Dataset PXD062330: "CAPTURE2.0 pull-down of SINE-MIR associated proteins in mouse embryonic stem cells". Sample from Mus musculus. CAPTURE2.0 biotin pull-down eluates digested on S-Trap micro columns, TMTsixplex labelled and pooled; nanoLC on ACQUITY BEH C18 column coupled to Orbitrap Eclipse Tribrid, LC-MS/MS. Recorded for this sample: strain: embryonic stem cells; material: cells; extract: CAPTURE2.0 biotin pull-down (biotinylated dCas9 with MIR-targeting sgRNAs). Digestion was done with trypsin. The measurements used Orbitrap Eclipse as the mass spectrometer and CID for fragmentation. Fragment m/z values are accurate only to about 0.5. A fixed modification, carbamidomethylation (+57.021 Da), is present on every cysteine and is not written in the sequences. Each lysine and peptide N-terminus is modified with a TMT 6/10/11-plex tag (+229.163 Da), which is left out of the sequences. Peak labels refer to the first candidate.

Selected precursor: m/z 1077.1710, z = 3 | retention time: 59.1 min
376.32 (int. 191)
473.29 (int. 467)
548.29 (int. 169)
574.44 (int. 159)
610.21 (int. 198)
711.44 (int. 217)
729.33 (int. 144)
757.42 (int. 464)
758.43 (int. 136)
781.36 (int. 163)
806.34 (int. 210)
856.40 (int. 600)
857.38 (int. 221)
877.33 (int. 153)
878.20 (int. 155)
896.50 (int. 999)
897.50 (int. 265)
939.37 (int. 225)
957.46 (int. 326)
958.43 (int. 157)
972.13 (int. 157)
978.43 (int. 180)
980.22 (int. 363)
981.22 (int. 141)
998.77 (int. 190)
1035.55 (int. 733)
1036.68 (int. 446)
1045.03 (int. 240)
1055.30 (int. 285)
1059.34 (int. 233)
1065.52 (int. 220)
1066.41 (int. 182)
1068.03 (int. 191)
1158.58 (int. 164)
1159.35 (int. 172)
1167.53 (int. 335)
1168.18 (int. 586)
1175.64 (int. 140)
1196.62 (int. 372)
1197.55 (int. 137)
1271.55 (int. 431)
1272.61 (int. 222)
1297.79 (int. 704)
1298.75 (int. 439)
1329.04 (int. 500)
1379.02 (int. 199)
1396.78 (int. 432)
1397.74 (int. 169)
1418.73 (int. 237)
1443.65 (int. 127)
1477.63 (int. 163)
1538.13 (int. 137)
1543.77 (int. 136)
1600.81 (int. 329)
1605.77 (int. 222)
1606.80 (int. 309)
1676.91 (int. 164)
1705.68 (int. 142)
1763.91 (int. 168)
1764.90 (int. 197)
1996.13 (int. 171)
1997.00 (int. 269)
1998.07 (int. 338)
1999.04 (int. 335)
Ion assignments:
ion	m/z
y_1 +K	376.32
y_2 +P	473.29
y_3 +T	574.44
y_4 +H	711.44
y_7 +PQV	1035.55
y_15²⁺	980.22
y_18²⁺ +PYD	1167.53
y_23²⁺	1443.65
b_5	781.36
b_6 +D	896.50
b_9 +PYD	1271.55
b_13	1705.68
b_21²⁺	1329.04
b_22²⁺ +T	1379.02
y_18-H2O²⁺	1158.58
y_20-H2O²⁺	1297.79
a_11	1477.63
b_10 or b_23-H2O²⁺	1418.73
b_6 M+1	897.50
y_7 M+1	1036.68
b_9 M+1	1272.61
Likeliest peptide: DGESYDPYDFSEAETQMPQVHTPK
Confidence: fairly confident
Runners-up: none in contention
PTMs: only the fixed ones
Molecular formula: C136[13C]8H211N31[15N]2O49S
Precursor error: -1.6 ppm
Explained intensity: 41%
Precursor neutral mass: 3228.491 Da
Order not shown by the fragments: G2-Y5, P7-D9, F10-A13, E14-M17, P18-V20